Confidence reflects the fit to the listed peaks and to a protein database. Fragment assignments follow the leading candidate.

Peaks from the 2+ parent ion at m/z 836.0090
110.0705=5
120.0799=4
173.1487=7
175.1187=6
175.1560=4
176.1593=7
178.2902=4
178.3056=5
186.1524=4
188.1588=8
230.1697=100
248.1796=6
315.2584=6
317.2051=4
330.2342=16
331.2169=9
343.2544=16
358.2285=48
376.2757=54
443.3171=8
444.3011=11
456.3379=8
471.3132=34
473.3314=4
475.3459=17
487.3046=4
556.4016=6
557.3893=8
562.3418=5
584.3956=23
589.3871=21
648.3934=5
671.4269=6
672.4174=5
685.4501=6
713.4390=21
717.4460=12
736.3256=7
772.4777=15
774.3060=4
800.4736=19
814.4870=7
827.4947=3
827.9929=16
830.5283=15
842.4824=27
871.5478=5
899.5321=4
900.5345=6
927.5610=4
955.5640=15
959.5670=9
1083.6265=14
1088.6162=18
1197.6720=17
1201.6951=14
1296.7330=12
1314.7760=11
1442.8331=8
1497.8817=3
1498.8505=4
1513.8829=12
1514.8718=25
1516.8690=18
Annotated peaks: 376.2757 [y1+ +K[TMT6plex]]; 562.3418 [y3+ +GE]; 772.4777 [y5+ +PL]; 871.5478 [y6+ +V]; 331.2169 [b1+ +[TMT6plex]-T]; 444.3011 [b2+ +L]; 557.3893 [b3+ +L]; 685.4501 [b4+ +Q]; 800.4736 [b5+ +D]; 899.5321 [b6+ +V]; 487.3046 [y2-H2O+]; 827.4947 [precursor-NH3++]; 230.1697 [cleaved tag]
Proposed sequence: [TMT6plex]-TLLQDVPLGEK[TMT6plex] (prob. 99%)
Calculated monoisotopic mass: 1670.0020 Da
Precursor mass error: +0.9 ppm
Matched intensity: 29%
Backbone bonds with an ion: 8 of 10
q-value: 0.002
Species: Mus musculus
Order taken from the database: P7-L8, G9-E10
Looks chimeric with: [TMT6plex]-QLIEELQNVK[TMT6plex]/2 at m/z 836.51, with 471.3132 [b2+]; 475.3459 [y2+]; 584.3956 [b3+]; 589.3871 [y3+]; 713.4390 [b4+]; 717.4460 [y4+]; 830.5283 [y5+]; 842.4824 [b5+]; 955.5640 [b6+]; 1083.6265 [b7+]; 1088.6162 [y7+]; 1197.6720 [b8+]; 1201.6951 [y8+]; 1296.7330 [b9+]

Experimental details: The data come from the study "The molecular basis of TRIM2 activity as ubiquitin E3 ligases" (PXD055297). The study covers Homo sapiens and Mus musculus. Sample conditions: method: TMT isobaric labelling, high pH reversed-phase fractionation, nanoLC-MS/MS DDA; fraction: fraction 3. The digestion used trypsin. Note that fragmentation was by HCD.